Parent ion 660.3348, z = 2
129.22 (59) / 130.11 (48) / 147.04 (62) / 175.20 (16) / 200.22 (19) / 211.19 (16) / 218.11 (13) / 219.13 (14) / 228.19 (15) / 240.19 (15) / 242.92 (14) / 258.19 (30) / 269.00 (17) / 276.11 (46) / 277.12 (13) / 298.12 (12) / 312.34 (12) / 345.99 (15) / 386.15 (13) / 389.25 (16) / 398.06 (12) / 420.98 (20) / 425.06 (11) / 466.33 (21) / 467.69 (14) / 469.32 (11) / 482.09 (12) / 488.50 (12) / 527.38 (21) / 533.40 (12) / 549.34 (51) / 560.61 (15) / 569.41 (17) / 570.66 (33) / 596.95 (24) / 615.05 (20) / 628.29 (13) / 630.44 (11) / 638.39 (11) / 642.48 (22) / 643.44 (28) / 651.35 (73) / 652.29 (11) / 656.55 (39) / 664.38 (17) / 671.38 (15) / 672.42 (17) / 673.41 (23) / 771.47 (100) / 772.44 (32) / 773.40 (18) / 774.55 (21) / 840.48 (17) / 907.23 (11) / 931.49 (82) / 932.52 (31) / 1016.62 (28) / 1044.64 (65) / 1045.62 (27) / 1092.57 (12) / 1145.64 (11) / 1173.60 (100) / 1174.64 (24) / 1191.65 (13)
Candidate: ARVTVEDC[Carbamidomethyl]IEK
Certainty: 99%
Also possible: nothing close
Molecular formula: C54H94N16O20S
Precursor mass error: -0.0 ppm
Backbone bonds with an ion: 7 of 10
Protein match: DNA-directed RNA polymerase subunit omega (rpoZ, A9VYZ2)
Residues: 2-12
Taxon: Methylorubrum extorquens
Residues whose order the peaks leave open: A1-R2, V3-V5
Interpreted peaks: b7 = 771.47, b10 = 1173.60, b8 = 931.49, prec-H2O^2 = 651.35, b9 = 1044.64, y1 = 147.04, y1-H2O = 129.22, y4 = 549.34, y2 = 276.11, b6 = 656.55, b7 iso1 = 772.44, b8 iso1 = 932.52, y2-H2O = 258.19, a9 = 1016.62, b9 iso1 = 1045.62, b10 iso1 = 1174.64, b5 = 527.38, a2 = 200.22, y5 = 664.38, y3 = 389.25, b2-NH3 = 211.19, b2 = 228.19, y9 = 1092.57, a10 = 1145.64, b6-H2O = 638.39

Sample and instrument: The sample derives from Methylorubrum extorquens PA1. The sample: strain: PA1; material: bacterial cells. Proteolysis: trypsin. How were the spectra acquired? On Orbitrap Fusion, using HCD. The fragment scans are low resolution (about ±0.5 m/z).